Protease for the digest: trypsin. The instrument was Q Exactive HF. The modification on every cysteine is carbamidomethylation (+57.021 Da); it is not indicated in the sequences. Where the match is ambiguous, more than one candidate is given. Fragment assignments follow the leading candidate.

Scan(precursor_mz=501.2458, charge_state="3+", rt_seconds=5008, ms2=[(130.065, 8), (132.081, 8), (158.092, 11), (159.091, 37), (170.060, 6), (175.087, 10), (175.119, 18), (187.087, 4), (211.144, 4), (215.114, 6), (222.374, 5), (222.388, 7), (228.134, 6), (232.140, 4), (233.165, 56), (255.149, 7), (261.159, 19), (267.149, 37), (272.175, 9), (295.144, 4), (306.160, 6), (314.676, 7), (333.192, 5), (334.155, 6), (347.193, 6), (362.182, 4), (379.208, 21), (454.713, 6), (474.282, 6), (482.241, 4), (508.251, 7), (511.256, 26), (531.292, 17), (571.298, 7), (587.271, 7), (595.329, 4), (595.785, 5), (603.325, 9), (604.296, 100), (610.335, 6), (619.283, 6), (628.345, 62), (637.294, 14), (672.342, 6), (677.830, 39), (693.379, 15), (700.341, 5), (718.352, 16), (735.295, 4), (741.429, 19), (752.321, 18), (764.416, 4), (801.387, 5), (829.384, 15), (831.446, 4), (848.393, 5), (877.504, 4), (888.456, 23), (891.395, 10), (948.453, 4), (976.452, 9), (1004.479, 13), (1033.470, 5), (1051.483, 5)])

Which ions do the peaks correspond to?
175.119 is y1, 232.140 is y2, 379.208 is y3, 508.251 is y4, 637.294 is y5, 752.321 is y6, 454.713 is y7 2+, 511.256 is y8 2+, 604.296 is y9 2+, 677.830 is y10 2+, 295.144 is b2, 158.092 is y1-NH3, 215.114 is y2-NH3, 362.182 is y3-NH3, 619.283 is y5-H2O, 735.295 is y6-NH3, 891.395 is y7-NH3, 1004.479 is y8-NH3, 595.785 is y9-NH3 2+, 267.149 is a2, 306.160 is internal FW-CO, 334.155 is internal FW, 571.298 is internal WLRD, 159.091 is immonium W

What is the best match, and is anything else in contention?
FFWLRDEEFGR 99%

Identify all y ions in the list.
y1, y2, y3, y4, y5, y6, y7, y8, y9 and y10.

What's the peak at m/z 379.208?
Assignment for m/z 379.208: y3, i.e. the last 3 residues (FGR), charge 1+.

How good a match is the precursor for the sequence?
The mass error is +0.4 ppm, as the calculated m/z is 501.2456.

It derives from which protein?
Lipoxygenase (KK1_021865, A0A151TMH0), residues 398 to 408.